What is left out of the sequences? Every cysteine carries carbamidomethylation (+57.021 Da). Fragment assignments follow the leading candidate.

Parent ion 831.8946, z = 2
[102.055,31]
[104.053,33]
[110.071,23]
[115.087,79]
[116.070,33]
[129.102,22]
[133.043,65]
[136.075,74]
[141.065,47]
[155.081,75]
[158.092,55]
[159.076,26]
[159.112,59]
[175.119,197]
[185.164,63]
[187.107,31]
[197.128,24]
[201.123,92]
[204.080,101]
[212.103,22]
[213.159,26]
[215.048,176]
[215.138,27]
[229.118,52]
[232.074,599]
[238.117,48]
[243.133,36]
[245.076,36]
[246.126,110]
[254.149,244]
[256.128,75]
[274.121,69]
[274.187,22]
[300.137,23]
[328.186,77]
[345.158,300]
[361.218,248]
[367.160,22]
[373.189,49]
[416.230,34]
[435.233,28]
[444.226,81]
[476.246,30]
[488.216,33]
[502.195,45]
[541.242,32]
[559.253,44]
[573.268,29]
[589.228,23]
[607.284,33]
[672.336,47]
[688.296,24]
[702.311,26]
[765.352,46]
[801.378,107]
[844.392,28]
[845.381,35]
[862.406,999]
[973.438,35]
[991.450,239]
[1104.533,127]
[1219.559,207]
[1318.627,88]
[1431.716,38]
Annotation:
175.12 → y1 +R
274.19 → y2 +V
361.22 → y3 +S
476.25 → y4 +D
607.28 → y5 +M
765.35 → y7 +GT
862.41 → y8 +P
991.45 → y9 +E
1104.53 → y10 +L
1219.56 → y11 +D
1318.63 → y12 +V
1431.72 → y13 +L
232.07 → b2 +AC
345.16 → b3 +L
444.23 → b4 +V
559.25 → b5 +D
672.34 → b6 +L
801.38 → b7 +E
158.09 → y1-NH3
844.39 → y8-H2O
845.38 → y8-NH3
973.44 → y9-H2O
541.24 → b5-H2O
204.08 → a2
416.23 → a4
141.07 → GT-H2O internal
155.08 → PG internal
159.08 → GT internal
159.11 → SV-CO internal
185.16 → LV-CO internal
187.11 → SV internal
201.12 → DL-CO internal
213.16 → LV internal
215.14 → LE-CO internal
229.12 → DL internal
238.12 → PGT-H2O internal
243.13 → LE internal
246.13 → CL-CO internal
256.13 → PGT internal
274.12 → CL internal
328.19 → LVD internal
373.19 → CLV internal
488.22 → CLVD internal
502.20 → PGTMD internal
589.23 → PGTMDS internal
102.06 → imm E
104.05 → imm M
133.04 → imm C(cam)
ID: ACLVDLEPGTMDSVR
Est. probability: 0.99
Also possible: none
Formula: C68H115N19O25S2; Calculated monoisotopic mass: 1661.7753 Da; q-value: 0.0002; Source protein: Tubulin beta chain (Bma-tbb-4, A0A4E9F1G7); Species: Brugia malayi; Neutral mass: 1661.775 Da; Residues whose order the peaks leave open: A1-C2, G9-T10

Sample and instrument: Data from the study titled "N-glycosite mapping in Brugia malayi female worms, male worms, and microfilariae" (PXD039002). The origin of the sample is Brugia malayi. Conditions of this sample: material: microfilariae; time: microfilariae; treatment: PNGase F deglycosylation in 18O water; extract: total tryptic peptides (no enrichment). Digested with trypsin. MS/MS on Q Exactive, fragmentation by HCD.